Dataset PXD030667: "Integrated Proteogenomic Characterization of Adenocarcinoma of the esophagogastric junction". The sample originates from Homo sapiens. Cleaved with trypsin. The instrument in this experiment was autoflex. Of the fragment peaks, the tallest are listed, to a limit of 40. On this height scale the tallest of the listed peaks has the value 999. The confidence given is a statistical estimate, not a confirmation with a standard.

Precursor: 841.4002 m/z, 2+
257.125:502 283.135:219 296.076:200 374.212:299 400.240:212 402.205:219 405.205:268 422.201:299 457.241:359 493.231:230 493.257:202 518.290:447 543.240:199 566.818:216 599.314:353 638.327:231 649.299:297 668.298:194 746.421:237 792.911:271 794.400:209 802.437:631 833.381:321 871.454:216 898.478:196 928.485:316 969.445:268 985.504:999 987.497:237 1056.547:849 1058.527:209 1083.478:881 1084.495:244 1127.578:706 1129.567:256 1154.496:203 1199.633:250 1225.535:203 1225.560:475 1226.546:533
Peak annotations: 405.205 y3 +TER, 518.290 y4 +L, 802.437 y7 +GNL, 969.445 y8 +S(ph), 1083.478 y10 +GG, 1225.560 y12 +AA, 457.241 b5, 599.314 b7 +AA, 871.454 y8-H3PO4, 928.485 y9-H3PO4, 985.504 y10-H3PO4, 493.257 y10-H3PO4²⁺, 1056.547 y11-H3PO4, 1127.578 y12-H3PO4, 638.327 b8-H2O, 257.125 int GQA
Peptide: TVGQAAAGGS(ph)GNLLTER, firm, 99%
Molecular formula: C65H113N22O28P; Source protein: Plakophilin-2 (PKP2, Q99959); Location: 320-336; Taxon: Homo sapiens; Precursor neutral mass: 1680.786 Da; Specificity: one end was not made by the enzyme; Residues whose order the peaks leave open: T1-A5, G11-L13, T15-R17